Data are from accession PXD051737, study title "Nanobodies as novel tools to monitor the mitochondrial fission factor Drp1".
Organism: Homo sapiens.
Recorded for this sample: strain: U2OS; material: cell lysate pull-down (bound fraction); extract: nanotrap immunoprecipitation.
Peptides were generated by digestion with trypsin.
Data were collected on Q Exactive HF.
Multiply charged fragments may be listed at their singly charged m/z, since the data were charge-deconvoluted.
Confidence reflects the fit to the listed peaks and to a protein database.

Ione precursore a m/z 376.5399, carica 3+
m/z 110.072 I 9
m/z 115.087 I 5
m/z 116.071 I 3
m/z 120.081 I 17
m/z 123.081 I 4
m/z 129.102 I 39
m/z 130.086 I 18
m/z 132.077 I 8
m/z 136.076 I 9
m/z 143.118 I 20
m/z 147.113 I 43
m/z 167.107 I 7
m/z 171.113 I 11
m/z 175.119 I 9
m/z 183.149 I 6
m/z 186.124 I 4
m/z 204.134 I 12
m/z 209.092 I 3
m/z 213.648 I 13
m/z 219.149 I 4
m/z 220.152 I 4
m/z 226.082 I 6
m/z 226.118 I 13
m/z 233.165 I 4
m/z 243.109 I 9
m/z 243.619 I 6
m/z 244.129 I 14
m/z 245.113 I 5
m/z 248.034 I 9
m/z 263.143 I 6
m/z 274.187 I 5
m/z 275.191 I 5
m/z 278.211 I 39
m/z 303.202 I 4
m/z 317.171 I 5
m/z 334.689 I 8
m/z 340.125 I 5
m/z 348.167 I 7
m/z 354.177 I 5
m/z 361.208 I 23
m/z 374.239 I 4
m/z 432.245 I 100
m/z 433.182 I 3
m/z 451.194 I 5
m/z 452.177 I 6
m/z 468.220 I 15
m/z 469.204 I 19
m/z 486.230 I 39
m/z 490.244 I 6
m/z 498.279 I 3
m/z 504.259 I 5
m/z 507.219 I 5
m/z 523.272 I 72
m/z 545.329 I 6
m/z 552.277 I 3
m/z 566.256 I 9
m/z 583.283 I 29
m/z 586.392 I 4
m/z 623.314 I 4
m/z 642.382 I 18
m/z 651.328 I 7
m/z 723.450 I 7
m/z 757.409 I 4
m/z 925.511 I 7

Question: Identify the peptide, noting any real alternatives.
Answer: NQKDPLAVDK, probability 0.99

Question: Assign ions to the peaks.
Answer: 432.245 is y4, 147.113 is y1, 129.102 is y1-H2O, 486.230 is b4, 583.283 is b5, 361.208 is y3, 143.118 is internal AV-CO, 469.204 is b4-NH3, 130.086 is y1-NH3, 642.382 is y6, 468.220 is b4-H2O, 244.129 is y2-H2O, 171.113 is internal AV, 243.109 is b2, 566.256 is b5-NH3, 243.619 is b4^2, 545.329 is y5, 226.082 is b2-NH3, 354.177 is b3-NH3, 245.113 is y2-NH3, 757.409 is y7, 498.279 is y9-H2O^2

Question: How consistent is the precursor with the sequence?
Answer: Theoretical m/z 376.5400; mass error -0.3 ppm.

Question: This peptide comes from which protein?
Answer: Protein S100-A10 (S100A10, P60903), residues 45 to 54.

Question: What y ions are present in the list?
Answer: y1, y3, y4, y5, y6 and y7.